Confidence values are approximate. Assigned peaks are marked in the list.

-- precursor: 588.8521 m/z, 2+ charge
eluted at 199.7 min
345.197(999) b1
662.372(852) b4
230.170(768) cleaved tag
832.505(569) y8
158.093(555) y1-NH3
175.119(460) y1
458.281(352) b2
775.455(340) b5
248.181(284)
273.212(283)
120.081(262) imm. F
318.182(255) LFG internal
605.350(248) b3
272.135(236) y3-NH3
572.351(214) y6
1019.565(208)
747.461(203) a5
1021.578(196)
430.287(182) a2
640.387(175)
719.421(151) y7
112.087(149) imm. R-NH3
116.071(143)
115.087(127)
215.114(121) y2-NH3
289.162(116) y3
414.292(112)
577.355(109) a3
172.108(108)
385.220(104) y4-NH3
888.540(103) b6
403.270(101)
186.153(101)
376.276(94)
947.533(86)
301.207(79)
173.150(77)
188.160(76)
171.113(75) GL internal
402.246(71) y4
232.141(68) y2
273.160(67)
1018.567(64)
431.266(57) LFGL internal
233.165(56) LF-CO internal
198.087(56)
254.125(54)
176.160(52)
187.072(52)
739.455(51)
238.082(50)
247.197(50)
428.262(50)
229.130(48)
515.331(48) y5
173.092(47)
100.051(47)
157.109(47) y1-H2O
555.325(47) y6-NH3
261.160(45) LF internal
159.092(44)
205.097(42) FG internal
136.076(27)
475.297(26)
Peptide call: [TMT6plex]-DLFGLLGGR [99%]
Formula: C51[13C]4H90N13[15N]O14; Calculated monoisotopic mass: 1175.6865 Da; Backbone bonds with an ion: 8 of 8; Source protein: Alkyl hydroperoxide reductase subunit C/ Thiol specific antioxidant domain-containing protein (EMIHUDRAFT_443238, R1EWC7); Species: Emiliania huxleyi; Precursor neutral mass: 1175.690 Da; Stretches of unproven order: none

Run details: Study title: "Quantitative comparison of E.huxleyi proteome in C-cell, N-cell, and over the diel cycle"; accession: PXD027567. Derived from Emiliania huxleyi. Protease for the digest: trypsin. Setup: Q Exactive HF, HCD.